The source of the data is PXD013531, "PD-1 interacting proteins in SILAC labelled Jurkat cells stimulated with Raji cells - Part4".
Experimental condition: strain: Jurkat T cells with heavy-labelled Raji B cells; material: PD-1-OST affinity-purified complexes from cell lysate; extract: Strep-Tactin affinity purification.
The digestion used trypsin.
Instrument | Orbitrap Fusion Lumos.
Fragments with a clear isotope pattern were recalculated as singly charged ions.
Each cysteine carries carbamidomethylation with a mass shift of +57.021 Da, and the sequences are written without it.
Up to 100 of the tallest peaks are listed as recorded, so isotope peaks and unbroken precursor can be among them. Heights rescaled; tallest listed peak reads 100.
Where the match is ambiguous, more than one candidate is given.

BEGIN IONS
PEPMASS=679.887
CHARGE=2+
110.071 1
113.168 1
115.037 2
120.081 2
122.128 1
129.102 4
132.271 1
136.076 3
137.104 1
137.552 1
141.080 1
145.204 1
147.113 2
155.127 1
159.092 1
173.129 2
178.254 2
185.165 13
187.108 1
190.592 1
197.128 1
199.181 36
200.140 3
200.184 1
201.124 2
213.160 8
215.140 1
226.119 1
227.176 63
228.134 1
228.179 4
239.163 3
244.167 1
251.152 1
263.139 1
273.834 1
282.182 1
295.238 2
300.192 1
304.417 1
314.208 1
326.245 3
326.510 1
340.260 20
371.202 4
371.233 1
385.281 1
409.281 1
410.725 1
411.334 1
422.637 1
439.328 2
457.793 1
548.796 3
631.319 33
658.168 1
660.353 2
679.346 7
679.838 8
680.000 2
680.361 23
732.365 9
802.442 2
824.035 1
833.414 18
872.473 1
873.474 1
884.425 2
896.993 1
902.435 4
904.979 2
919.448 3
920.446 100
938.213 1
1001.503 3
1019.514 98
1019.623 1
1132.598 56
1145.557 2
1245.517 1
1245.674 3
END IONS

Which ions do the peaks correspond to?
ion	m/z
immonium Y	136.08
y1	155.13
internal IV-CO	185.17
internal VS	187.11
a2	199.18
a2 13C	200.18
internal IV	213.16
b2	227.18
b2 13C	228.18
internal IVS-H2O	282.18
internal IVS	300.19
internal LIV	326.25
b3	340.26
y3	371.20
a4	411.33
b4	439.33
y5	631.32
y6	732.37
y7	833.41
y8-H2O	902.44
y8	920.45
y9-H2O	1001.50
y9	1019.51
y10	1132.60
y11	1245.67

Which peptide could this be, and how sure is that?
LLIVSTTPYSEK(+8.01)
Match confidence: high, 99%

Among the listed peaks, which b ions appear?
b2, b3 and b4.